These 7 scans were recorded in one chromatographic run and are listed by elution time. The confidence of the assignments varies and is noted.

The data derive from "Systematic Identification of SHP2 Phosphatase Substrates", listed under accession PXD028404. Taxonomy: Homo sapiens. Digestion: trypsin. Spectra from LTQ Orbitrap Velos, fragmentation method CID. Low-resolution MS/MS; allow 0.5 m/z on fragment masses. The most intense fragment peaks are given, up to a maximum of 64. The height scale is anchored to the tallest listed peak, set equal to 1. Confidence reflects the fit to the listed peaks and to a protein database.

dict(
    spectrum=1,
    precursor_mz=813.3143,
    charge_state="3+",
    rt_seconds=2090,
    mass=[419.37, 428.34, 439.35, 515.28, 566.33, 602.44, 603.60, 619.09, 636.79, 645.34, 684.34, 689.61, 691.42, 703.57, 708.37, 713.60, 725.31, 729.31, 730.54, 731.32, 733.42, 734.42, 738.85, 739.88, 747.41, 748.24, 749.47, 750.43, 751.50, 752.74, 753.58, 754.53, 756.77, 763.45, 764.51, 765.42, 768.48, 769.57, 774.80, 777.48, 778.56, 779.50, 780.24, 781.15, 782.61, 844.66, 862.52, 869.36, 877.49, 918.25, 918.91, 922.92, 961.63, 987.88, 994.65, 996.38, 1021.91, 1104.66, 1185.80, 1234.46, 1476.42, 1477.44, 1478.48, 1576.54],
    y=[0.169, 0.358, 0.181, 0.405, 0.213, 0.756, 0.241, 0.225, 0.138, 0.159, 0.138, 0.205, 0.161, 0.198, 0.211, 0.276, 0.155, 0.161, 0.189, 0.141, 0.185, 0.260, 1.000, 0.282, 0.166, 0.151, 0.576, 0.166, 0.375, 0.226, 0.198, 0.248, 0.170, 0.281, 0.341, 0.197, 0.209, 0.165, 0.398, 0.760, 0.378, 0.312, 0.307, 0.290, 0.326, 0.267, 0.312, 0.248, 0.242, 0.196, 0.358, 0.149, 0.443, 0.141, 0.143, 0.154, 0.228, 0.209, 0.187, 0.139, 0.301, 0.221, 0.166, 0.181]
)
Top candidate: APY[+79.9663]T[+79.9663]C[+58.0055]GGDSDQYVLM[+15.9949]SSPVGR selected as M+1 [0.45]; or APYTC[+58.0055]GGDS[+79.9663]DQY[+79.9663]VLM[+15.9949]SSPVGR selected as M+1 [0.25]; or APY[+79.9663]TC[+58.0055]GGDS[+79.9663]DQYVLM[+15.9949]SSPVGR selected as M+1 [0.10]
Interpreted peaks (first sequence): 428.34: y4, 515.28: y5, 602.44: y6, 603.60: y6 isotope, 684.34: y12^2, 738.85: b12^2, 749.47: y7, 750.43: y7 isotope, 780.24: parent-H3PO4^3, 862.52: y8, 869.36: b15-H3PO4^2, 918.25: b15^2, 922.92: y17^2, 961.63: y9, 996.38: b17-H2O^2, 1476.42: b12, 1477.44: b12 isotope

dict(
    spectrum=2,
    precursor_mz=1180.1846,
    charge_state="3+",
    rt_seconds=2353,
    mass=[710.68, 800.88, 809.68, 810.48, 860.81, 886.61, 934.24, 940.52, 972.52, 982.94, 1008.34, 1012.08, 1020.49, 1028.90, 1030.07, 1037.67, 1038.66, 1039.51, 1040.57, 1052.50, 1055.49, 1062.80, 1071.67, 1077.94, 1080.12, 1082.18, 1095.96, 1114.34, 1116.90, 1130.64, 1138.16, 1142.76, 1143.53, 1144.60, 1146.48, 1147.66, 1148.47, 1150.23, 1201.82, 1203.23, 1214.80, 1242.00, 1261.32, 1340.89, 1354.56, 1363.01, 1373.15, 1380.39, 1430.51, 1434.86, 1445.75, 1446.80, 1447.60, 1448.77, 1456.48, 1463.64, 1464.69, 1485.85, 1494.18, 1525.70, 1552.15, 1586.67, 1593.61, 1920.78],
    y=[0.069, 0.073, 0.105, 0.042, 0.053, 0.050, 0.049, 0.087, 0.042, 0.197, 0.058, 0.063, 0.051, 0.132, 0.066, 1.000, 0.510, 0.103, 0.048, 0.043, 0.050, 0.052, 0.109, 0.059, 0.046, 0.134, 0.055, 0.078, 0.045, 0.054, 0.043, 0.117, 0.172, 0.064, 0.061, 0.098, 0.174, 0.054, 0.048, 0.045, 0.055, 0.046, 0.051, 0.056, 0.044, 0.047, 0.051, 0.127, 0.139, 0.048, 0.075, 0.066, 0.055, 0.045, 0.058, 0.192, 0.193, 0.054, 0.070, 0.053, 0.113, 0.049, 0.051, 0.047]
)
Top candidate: YSLADQTSGDQSPLPPC[+58.0055]TPTPPC[+58.0055]AEMREDSAR selected as M+2 [0.50]; or YSLADQTSGDQ[+0.9840]SPLPPC[+58.0055]TPTPPC[+58.0055]AEMREDSAR selected as M+1 [0.35]
Interpreted peaks (first sequence): 809.68: y14^2, 940.52: y16^2, 1020.49: b10-H2O, 1037.67: y18^2, 1142.76: y20^2, 1147.66: b22-H2O^2, 1148.47: b11-H2O, 1430.51: y26^2, 1445.75: b14-H2O, 1446.80: b14-H2O isotope, 1463.64: b14, 1464.69: b14 isotope, 1494.18: y27^2, 1552.15: y28^2

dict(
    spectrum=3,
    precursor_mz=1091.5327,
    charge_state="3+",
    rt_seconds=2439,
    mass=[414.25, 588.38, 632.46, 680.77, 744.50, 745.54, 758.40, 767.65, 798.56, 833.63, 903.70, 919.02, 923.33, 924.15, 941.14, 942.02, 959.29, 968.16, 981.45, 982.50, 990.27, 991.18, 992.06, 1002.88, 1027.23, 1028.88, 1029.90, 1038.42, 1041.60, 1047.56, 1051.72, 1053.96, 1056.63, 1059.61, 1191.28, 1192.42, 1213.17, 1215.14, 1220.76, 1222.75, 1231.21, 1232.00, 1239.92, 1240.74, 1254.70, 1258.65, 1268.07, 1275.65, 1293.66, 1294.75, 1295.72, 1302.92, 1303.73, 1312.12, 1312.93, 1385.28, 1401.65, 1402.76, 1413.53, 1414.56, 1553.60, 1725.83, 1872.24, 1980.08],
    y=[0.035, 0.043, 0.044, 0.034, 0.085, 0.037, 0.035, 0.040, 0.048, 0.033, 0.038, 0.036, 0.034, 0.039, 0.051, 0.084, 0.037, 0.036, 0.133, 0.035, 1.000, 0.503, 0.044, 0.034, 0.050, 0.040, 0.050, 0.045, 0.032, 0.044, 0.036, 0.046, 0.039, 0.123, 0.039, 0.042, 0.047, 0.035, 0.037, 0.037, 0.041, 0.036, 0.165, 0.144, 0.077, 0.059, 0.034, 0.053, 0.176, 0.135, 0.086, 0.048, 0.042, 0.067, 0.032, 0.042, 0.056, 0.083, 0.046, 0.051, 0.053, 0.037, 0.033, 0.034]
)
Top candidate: TSLGSGFGSPSVTDPRPLNPSAY[+79.9663]SSTTLPAAR selected as M+1 [0.65]; or TSLGSGFGSPSVTDPRPLNPSAYSS[+79.9663]TTLPAAR selected as M+1 [0.05]; or TSLGSGFGSPSVTDPRPLNPS[+79.9663]AYSSTTLPAAR selected as M+1 [0.05]
Interpreted peaks (first sequence): 414.25: y4, 758.40: y14^2, 798.56: y8-H2O, 981.45: y18-NH3^2 or y18-H2O^2, 990.27: y18^2, 1047.56: y19^2, 1059.61: b12-H2O, 1191.28: y22^2, 1239.92: y23^2, 1275.65: b14-H2O, 1293.66: b14, 1294.75: b14 isotope, 1385.28: y26^2, 1401.65: y13, 1725.83: y16

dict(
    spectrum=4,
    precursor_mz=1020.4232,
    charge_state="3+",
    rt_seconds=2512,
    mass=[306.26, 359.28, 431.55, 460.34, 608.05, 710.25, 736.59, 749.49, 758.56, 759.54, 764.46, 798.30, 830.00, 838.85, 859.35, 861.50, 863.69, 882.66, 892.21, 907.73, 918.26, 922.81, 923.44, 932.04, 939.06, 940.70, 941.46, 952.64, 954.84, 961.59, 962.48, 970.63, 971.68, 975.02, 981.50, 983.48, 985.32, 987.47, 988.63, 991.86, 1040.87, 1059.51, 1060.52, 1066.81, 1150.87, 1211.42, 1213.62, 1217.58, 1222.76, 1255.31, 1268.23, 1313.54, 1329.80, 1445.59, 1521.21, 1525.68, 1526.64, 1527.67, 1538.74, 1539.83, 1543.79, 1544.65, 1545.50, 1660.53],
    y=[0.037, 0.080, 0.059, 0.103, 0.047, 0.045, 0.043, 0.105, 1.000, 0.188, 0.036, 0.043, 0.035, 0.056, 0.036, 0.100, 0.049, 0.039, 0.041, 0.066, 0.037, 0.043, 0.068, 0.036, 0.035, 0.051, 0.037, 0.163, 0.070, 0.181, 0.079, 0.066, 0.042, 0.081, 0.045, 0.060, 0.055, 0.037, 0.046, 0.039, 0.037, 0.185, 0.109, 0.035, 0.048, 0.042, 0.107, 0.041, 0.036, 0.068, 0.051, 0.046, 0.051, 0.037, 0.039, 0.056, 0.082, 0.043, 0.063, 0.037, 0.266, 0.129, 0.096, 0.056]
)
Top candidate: YSLADQTSGDQS[+79.9663]PLPPC[+58.0055]TPTPPC[+58.0055]AEMR selected as M+1 [0.60]; or YSLADQT[+79.9663]SGDQSPLPPC[+58.0055]TPTPPC[+58.0055]AEMR selected as M+1 [0.15]; or YSLADQTS[+79.9663]GDQSPLPPC[+58.0055]TPTPPC[+58.0055]AEMR selected as M+1 [0.05]
Interpreted peaks (first sequence): 306.26: y2, 749.49: y13-H2O^2, 758.56: y13^2, 764.46: y6, 861.50: y7, 863.69: y15^2, 923.44: b9, 1059.51: y9, 1060.52: y9 isotope, 1255.31: y22^2, 1268.23: b23-H2O^2, 1525.68: b14-H2O, 1526.64: b14-NH3, 1527.67: b14-NH3 isotope, 1543.79: b14, 1544.65: b14 isotope

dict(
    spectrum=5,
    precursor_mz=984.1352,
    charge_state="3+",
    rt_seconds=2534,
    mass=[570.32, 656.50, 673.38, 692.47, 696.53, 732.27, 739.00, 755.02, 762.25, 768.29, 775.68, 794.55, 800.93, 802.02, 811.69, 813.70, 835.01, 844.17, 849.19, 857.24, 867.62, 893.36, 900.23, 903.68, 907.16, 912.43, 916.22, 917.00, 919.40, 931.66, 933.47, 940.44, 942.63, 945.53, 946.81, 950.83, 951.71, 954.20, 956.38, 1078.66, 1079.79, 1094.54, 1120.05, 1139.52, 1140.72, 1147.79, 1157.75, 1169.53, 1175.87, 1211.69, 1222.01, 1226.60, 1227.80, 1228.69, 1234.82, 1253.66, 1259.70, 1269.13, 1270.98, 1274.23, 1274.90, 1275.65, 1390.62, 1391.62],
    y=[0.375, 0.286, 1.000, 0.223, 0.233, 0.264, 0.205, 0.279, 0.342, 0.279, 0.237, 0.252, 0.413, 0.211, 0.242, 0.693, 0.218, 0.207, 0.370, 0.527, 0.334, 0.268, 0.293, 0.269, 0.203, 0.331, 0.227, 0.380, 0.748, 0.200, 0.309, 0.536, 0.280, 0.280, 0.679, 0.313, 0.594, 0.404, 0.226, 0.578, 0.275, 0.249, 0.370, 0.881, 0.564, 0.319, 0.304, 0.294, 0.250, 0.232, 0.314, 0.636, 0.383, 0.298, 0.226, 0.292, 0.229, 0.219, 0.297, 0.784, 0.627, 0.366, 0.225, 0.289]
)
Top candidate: SDISPLTPRESS[+79.9663]PLYSPTFSDSTSAVK selected as M+1 [0.40]; or SDISPLT[+79.9663]PRESSPLYSPTFSDSTSAVK selected as M+1 [0.30]; or SDISPLTPRES[+79.9663]SPLYSPTFSDSTSAVK selected as M+1 [0.05]; or SDIS[+79.9663]PLTPRESSPLYSPTFSDSTSAVK selected as M+1 [0.05]
Interpreted peaks (first sequence): 732.27: b14-H3PO4^2, 794.55: y8, 813.70: b15-H3PO4^2, 835.01: y16-H3PO4^2, 857.24: b16-H3PO4^2, 945.53: b17-H2O^2, 956.38: b18-H3PO4^2, 1078.66: b19^2, 1139.52: y11, 1140.72: y11 isotope, 1169.53: y21^2, 1226.60: y12, 1227.80: y12 isotope, 1274.23: y23^2

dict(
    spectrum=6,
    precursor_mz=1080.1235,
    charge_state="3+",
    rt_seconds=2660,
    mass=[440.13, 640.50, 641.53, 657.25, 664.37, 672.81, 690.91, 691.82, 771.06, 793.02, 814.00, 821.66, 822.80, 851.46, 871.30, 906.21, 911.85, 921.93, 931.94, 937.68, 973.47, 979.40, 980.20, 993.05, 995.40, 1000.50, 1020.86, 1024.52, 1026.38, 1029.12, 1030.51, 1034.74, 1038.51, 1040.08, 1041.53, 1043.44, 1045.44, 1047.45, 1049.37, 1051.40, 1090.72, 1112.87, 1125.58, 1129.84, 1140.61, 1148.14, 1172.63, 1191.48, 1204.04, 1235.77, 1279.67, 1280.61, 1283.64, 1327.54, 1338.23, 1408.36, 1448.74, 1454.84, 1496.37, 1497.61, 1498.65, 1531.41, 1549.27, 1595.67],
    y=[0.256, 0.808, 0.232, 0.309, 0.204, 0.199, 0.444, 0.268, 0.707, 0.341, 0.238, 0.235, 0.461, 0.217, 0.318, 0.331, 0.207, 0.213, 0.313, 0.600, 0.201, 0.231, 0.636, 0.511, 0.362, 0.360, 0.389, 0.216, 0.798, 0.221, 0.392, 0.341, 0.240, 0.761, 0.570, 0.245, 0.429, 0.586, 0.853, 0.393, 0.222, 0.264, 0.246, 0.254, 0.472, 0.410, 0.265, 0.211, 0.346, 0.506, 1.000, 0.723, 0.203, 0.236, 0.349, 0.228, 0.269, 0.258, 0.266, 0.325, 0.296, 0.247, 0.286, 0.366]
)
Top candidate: VS[+79.9663]PSSTEADGELY[+79.9663]VFNTPSGTSSVETQMR selected as M+2 [0.20]; or VS[+79.9663]PSS[+79.9663]TEADGELYVFNTPSGTSSVETQMR selected as M+2 [0.15]; or VS[+79.9663]PS[+79.9663]STEADGELYVFNTPSGTSSVETQMR selected as M+2 [0.10]; or VS[+79.9663]PSST[+79.9663]EADGELYVFNTPSGTSSVETQMR selected as M+2 [0.10]
Interpreted peaks (first sequence): 640.50: y12^2, 664.37: y5, 690.91: y13^2, 821.66: y15^2, 871.30: y16^2, 937.68: y8, 979.40: b17^2 or b18-H3PO4^2, 1038.51: y9, 1049.37: y18^2, 1051.40: b20-H3PO4^2, 1140.61: b11, 1279.67: y12, 1280.61: y12 isotope, 1595.67: b14

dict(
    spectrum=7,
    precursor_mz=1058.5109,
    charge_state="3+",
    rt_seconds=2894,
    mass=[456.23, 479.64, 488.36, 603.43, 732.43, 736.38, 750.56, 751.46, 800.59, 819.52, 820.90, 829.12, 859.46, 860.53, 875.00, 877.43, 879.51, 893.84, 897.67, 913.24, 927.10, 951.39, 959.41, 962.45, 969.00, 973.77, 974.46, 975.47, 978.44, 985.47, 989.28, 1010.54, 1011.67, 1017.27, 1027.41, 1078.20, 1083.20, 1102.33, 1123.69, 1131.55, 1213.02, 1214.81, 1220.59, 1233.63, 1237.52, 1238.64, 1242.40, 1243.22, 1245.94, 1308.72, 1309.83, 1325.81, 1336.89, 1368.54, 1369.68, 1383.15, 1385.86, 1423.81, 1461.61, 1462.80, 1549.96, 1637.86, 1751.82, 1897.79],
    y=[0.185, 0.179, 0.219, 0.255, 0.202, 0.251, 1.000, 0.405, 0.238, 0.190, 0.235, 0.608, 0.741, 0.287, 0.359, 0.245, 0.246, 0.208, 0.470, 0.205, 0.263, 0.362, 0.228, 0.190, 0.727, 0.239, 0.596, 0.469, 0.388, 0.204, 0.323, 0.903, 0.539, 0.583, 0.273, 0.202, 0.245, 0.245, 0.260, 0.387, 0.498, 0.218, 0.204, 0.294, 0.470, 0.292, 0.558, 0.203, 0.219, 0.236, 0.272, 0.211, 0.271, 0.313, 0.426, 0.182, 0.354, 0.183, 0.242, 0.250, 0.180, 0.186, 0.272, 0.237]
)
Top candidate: VVLHDGDPNEPVSDYIN[+0.9840]ANIIM[+15.9949]PEFETK [0.75]; or VVLHDGDPNEPVSDYINAN[+0.9840]IIM[+15.9949]PEFETK [0.05]
Interpreted peaks (first sequence): 603.43: b6-H2O, 732.43: y6-H2O, 736.38: b7, 750.56: y6, 751.46: y6 isotope, 819.52: b15^2, 879.51: y7-H2O, 897.67: y7, 951.39: y16^2, 969.00: b18^2, 1010.54: y8, 1011.67: y8 isotope, 1017.27: b19-H2O^2, 1123.69: y9, 1213.02: b22^2, 1220.59: y10-NH3, 1237.52: y10, 1238.64: y10 isotope, 1308.72: y11, 1325.81: b24^2, 1423.81: y12, 1637.86: b15